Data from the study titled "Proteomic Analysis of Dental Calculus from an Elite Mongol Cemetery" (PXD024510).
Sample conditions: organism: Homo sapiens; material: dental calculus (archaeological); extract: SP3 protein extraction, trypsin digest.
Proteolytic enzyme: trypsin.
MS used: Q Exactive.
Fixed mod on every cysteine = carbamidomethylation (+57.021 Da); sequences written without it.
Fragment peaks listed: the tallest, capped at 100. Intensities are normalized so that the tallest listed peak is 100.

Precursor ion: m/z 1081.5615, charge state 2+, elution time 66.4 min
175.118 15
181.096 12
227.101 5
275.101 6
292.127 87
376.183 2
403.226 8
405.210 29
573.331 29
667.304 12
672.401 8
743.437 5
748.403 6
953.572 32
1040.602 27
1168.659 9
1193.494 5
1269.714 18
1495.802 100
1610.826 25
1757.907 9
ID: YQLFDPETQSPLAVGIVER, 99%
Modifications: none
Precursor mass error: +1.3 ppm
Intensity explained: 96%
Cleavages seen: 13 of 18
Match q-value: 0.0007
Precursor neutral mass: 2161.108 Da
Stretches of unproven order: Y1-Q2, P6-E7, P11-L12, G15-I16, V17-E18
Identified fragments: 1495.80 y14+, 292.13 b2+, 953.57 y9+, 405.21 b3+, 573.33 y5+, 1040.60 y10+, 1610.83 y15+, 1269.71 y12+, 175.12 y1+, 667.30 b5+, 1168.66 y11+, 1757.91 y16+, 672.40 y6+, 403.23 y3+, 748.40 y14++, 275.10 b2-NH3+, 227.10 PE internal, 743.44 y7+, 376.18 LFD internal